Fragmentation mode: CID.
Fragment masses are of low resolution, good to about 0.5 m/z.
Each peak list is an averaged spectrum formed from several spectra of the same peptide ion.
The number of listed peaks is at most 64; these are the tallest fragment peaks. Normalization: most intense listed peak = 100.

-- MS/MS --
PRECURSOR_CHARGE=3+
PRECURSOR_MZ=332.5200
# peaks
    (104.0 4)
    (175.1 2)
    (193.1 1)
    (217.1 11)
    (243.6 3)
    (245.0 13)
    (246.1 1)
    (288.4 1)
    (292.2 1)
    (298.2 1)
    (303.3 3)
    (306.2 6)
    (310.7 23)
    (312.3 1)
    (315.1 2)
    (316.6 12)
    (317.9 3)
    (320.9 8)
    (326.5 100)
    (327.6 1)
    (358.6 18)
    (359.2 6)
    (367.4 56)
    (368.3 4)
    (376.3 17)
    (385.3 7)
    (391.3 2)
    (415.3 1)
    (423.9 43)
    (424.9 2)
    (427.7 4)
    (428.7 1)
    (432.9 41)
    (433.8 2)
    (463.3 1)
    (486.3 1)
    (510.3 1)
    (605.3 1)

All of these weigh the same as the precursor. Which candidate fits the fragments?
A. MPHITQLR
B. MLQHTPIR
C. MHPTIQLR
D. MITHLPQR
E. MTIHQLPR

The peptide is MLQHTPIR (B). Matches among the b and y ions: 3 for A, 12 for B, 3 for C, 6 for D and 5 for E.

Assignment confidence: firm
Peak identities: 217.1 = a2, 243.6 = y4^2, 245.0 = b2, 303.3 = y5-H2O^2, 306.2 = b5^2, 326.5 = p-H2O^3, 367.4 = y6-H2O^2 or y3-H2O, 376.3 = y6^2, 385.3 = y3, 423.9 = y7-H2O^2, 432.9 = y7^2